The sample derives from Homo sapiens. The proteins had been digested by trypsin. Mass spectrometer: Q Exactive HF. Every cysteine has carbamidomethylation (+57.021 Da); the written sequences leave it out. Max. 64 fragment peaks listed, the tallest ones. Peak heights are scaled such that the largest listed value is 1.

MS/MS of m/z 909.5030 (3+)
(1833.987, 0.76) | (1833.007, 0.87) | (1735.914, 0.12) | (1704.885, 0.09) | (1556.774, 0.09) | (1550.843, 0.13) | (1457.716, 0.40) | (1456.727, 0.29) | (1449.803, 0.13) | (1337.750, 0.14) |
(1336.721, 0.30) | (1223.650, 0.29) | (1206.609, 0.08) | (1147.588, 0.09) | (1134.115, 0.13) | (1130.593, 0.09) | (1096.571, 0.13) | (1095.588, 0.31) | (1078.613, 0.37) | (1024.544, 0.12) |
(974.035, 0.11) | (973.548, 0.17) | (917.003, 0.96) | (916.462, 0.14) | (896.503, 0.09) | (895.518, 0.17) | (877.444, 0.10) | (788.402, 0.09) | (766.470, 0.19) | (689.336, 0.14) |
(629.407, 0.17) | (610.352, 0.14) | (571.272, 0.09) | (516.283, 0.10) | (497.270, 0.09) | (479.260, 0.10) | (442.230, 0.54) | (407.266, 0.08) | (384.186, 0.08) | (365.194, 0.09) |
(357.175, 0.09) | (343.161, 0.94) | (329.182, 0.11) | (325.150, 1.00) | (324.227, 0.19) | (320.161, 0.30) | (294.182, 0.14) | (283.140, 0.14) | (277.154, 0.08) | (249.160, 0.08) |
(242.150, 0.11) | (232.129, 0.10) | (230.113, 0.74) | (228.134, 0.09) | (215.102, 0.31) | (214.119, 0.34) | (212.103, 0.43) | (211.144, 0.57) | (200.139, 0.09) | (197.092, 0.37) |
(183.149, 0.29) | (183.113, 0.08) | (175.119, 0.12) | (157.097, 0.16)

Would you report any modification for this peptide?
Yes, as follows: acetylation on the N-terminus.

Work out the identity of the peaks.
[(629.407, "y6+"), (766.470, "y7+"), (895.518, "y8+"), (1024.544, "y9+"), (1095.588, "y10+"), (1223.650, "y11+"), (1336.721, "y12+"), (1449.803, "y13+"), (1550.843, "y14+"), (1735.914, "y17+"), (1833.007, "y18+"), (917.003, "y18++"), (973.548, "y19++"), (1078.613, "y21++"), (215.102, "b2+"), (343.161, "b3+"), (442.230, "b4+"), (571.272, "b5+"), (1206.609, "y11-NH3+"), (1134.115, "y22-H2O++"), (197.092, "b2-H2O+"), (325.150, "b3-H2O+"), (183.149, "internal PL-CO"), (200.139, "internal QV-CO"), (211.144, "internal PL"), (212.103, "internal PGG"), (228.134, "internal QV"), (230.113, "internal TQ"), (242.150, "internal LQ"), (283.140, "internal PGGA"), (324.227, "internal PLL"), (329.182, "internal TQV"), (357.175, "internal QVE"), (365.194, "internal HGGL"), (384.186, "internal PGGAT"), (497.270, "internal PGGATL")]

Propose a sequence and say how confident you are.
{"[Acetyl]-ATQVEPLLPGGATLLQAEEHGGLVRK": "very high, 99%"}

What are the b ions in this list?
b2, b3, b4 and b5.